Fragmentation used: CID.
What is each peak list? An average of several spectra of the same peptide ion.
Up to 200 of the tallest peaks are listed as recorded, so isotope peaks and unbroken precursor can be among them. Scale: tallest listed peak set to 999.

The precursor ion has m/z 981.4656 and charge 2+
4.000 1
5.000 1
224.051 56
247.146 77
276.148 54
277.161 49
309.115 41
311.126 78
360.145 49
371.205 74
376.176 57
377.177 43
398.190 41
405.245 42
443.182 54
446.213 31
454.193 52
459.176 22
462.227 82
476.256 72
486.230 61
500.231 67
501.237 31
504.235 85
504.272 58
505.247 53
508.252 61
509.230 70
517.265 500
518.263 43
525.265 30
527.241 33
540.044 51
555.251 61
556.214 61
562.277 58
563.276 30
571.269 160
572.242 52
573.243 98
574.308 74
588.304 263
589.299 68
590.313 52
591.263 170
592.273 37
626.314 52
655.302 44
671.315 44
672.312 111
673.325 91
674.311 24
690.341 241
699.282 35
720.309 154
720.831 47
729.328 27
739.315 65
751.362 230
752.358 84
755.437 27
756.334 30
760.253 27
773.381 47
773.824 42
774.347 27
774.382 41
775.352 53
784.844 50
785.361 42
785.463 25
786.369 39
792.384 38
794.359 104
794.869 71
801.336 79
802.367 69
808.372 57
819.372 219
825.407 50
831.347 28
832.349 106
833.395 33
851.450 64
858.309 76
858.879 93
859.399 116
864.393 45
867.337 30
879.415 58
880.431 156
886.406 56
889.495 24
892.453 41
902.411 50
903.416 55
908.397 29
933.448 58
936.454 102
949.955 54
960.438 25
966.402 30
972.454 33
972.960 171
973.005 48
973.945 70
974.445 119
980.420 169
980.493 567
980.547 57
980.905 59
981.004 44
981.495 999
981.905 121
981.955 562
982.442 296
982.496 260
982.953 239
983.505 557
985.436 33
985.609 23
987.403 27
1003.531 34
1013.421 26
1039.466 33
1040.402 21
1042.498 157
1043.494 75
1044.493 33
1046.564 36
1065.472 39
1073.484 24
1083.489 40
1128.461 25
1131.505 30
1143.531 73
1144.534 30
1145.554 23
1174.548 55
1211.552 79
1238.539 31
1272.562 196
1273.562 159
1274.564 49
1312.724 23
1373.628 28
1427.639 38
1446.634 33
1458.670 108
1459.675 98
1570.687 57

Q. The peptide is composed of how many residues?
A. 16 residues in total.

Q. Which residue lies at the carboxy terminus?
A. Lysine (K).

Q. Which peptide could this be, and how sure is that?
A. FVEQSVETYQYAQQNK [99%]

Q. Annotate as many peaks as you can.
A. y4 (517.27) | y5 (588.30) | b6 (690.34) | y6 (751.36) | b7 (819.37) | y10 (1272.56) | precursor-NH3++ (972.96) | b5 (591.26) | y5-NH3 (571.27) | y10 M+1 (1273.56) | y8 (1042.50) | b6-H2O (672.31) | y12 (1458.67) | y12 M+1 (1459.68) | b5-H2O (573.24) | b6-NH3 (673.33) | b4 (504.24) | y6 M+1 (752.36) | b10 (1211.55) | b2 (247.15) | y8 M+1 (1043.49) | y3-H2O (371.21) | y9 (1143.53) | b7-NH3 (802.37) | y5 M+1 (589.30) | y4-NH3 (500.23) | b4-H2O (486.23) | y7 (879.42) | b3 (376.18) | b8-NH3 (903.42) | b4 M+1 (505.25) | y5 M+2 (590.31) | b8-H2O (902.41) | y13-H2O++ (784.84) | y10 M+2 (1274.56) | y12-H2O++ (720.83) | y4 M+1 (518.26) | y13-NH3++ (785.36) | b9 (1083.49) | b9-H2O (1065.47) | b12-H2O (1427.64) | b5 M+1 (592.27) | precursor-H2O++ (972.45) | y8 M+2 (1044.49) | y4-NH3 M+1 (501.24) | y9 M+1 (1144.53) | a5 (563.28) | y9 M+2 (1145.55)

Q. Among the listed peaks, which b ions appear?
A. b2, b3, b4, b5, b6, b7, b9 and b10.

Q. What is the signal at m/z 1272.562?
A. The ion y10 accounts for m/z 1272.562: the last 10 residues (ETYQYAQQNK), charge 1+.

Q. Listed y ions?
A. y4, y5, y6, y7, y8, y9, y10 and y12.